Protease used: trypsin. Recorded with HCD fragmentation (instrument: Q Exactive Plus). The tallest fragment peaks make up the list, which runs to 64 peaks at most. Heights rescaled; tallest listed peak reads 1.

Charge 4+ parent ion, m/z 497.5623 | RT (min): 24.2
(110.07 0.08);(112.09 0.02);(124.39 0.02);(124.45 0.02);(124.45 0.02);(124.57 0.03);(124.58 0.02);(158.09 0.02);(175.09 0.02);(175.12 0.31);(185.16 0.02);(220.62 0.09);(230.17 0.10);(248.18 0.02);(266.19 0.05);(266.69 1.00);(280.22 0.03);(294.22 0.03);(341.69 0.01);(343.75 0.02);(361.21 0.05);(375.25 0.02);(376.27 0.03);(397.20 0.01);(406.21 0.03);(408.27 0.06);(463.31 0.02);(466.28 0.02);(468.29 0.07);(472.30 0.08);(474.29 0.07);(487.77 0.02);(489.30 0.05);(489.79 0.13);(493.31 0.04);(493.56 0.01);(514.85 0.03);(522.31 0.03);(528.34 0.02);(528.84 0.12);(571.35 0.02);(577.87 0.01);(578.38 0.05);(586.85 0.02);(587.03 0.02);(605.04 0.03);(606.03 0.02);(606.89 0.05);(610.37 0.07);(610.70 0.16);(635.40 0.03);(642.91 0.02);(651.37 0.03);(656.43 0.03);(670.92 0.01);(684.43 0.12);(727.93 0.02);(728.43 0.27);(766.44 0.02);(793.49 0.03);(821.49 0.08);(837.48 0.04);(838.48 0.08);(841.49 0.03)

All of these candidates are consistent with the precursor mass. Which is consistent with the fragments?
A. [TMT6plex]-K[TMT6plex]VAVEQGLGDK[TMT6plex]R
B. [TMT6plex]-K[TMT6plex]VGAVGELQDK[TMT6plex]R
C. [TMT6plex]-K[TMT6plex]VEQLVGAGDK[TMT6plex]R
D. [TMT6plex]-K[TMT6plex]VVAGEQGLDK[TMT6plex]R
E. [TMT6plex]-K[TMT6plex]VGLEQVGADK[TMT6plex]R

Best fit: C
Matched b and y ion counts: 8 for A, 9 for B, 15 for C, 8 for D and 10 for E.

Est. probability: 99%
Interpreted peaks: 266.69 = y2++ | 175.12 = y1 | 728.43 = b10++ | 528.84 = b5++ | 230.17 = tag ion | 472.30 = b4++ | 408.27 = b3++ | 578.38 = b6++ | 606.89 = b7++ | 493.31 = prec-NH3++++ | 294.22 = b1++ | 605.04 = b11+++ | 651.37 = y10++ | 158.09 = y1-NH3 | 466.28 = y7++ | 343.75 = b2++ | 112.09 = Imm-R-NH3 | 586.85 = y9++ | 493.56 = prec-NH3++++ 13C | 670.92 = b9++